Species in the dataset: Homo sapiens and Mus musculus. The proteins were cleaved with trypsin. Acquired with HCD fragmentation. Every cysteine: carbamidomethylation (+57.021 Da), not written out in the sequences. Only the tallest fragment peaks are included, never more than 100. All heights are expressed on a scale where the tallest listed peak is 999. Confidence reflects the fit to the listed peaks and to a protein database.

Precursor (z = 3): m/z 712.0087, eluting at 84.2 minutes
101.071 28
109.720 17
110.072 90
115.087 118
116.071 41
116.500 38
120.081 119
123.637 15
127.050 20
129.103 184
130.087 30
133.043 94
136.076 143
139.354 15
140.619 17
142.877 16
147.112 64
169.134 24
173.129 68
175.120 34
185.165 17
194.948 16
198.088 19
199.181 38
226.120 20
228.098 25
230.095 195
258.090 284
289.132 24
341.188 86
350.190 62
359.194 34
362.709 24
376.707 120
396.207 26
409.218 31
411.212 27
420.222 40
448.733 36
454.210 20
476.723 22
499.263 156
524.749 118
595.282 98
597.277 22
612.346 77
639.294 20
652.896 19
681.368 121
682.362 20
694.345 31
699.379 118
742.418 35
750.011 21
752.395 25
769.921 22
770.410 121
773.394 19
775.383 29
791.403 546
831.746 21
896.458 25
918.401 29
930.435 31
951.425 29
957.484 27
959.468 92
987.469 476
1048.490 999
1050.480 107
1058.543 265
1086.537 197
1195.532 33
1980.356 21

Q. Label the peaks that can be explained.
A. {"imm. F": 120.081, "imm. C(cam)": 133.043, "y(1)": 175.120, "int(PC-CO)": 230.095, "int(PC)": 258.090, "b(7)-H2O(2+)": 341.188, "b(7)(2+)": 350.190, "b(8)-H2O(2+)": 376.707, "y(7)(2+)": 396.207, "y(3)": 409.218, "int(VPCP)": 454.210, "b(5)": 499.263, "y(9)(2+)": 524.749, "y(5)": 595.282, "b(6)": 612.346, "b(7)-H2O": 681.368, "b(7)-NH3": 682.362, "y(6)": 694.345, "b(7)": 699.379, "a(8)": 742.418, "b(8)-H2O": 752.395, "b(8)": 770.410, "y(7)-H2O": 773.394, "y(7)": 791.403, "b(9)": 930.435, "y(8)": 951.425, "a(10)": 959.468, "b(10)": 987.469, "y(9)": 1048.490, "a(11)": 1058.543, "b(11)": 1086.537}

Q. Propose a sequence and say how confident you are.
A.
1. RGAVDISACGVPCPVGEFSR (confidence 99%)

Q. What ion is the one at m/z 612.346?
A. That peak, m/z 612.346, is b(6): the first 6 residues (RGAVDI), charge 1+.

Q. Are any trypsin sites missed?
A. Yes, 1; the enzyme did not cut after R1.